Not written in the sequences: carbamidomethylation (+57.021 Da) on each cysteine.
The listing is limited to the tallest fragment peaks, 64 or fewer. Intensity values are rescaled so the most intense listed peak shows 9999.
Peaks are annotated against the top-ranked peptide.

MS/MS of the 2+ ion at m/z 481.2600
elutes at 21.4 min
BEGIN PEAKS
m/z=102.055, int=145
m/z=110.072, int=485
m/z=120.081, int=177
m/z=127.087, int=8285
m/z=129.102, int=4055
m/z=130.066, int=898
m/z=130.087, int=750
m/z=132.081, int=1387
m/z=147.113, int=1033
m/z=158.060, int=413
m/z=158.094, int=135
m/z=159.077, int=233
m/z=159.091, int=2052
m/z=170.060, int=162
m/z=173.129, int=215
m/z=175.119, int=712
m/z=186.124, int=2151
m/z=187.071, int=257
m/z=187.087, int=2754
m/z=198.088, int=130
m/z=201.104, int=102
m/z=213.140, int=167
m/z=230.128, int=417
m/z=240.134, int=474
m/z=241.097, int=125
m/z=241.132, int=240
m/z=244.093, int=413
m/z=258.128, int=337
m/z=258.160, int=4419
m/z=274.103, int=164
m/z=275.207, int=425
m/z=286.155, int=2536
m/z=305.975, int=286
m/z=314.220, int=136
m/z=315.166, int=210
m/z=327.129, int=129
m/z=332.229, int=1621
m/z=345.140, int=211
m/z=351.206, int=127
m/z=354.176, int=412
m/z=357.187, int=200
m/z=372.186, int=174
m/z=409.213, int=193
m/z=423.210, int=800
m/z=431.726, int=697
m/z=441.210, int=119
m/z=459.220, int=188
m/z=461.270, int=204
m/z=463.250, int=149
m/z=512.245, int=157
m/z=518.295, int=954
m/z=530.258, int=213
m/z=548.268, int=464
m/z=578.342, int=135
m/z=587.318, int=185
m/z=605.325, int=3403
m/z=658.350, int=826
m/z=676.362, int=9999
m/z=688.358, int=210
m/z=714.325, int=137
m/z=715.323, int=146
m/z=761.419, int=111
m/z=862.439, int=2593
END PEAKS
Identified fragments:
147.113,y1 +K
275.207,y2 +K
332.229,y3 +G
461.270,y4 +E
518.295,y5 +G
605.325,y6 +S
676.362,y7 +A
862.439,y8 +W
431.726,y8(2+)
286.155,b2 +VW
357.187,b3 +A
129.102,y1-H2O
130.087,y1-NH3
314.220,y3-H2O
587.318,y6-H2O
658.350,y7-H2O
423.210,y8-NH3(2+)
258.160,a2
159.077,internal AS
186.124,internal GK
187.071,internal GE
244.093,internal GEG
274.103,internal SGE
315.166,internal EGK
345.140,internal ASGE
372.186,internal GEGK
102.055,imm. E
159.091,imm. W
Putative IDs:
- VWASGEGKK, 0.99
PTMs: none | Molecular formula: C43H68N12O13 | Calculated mass: 960.5029 Da | Explained intensity: 66% | From protein: 4-hydroxy-2-oxoglutarate aldolase, mitochondrial (HOGA1, Q86XE5) | Location: 24-32 | Species: Homo sapiens | Measured neutral mass: 960.505 Da | Termini: one end was not made by the enzyme | Residues the ladder does not order: none

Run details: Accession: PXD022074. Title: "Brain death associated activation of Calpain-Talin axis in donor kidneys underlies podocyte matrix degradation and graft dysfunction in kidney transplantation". The biological material was derived from Homo sapiens. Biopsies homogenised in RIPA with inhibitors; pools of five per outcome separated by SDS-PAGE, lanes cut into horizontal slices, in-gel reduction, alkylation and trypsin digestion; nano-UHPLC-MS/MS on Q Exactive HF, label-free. The sample: run type: fraction series; material: kidney cortex biopsy, pooled; fraction: gel slice 17. Digested with trypsin. Mass spectrometer used: Q Exactive HF.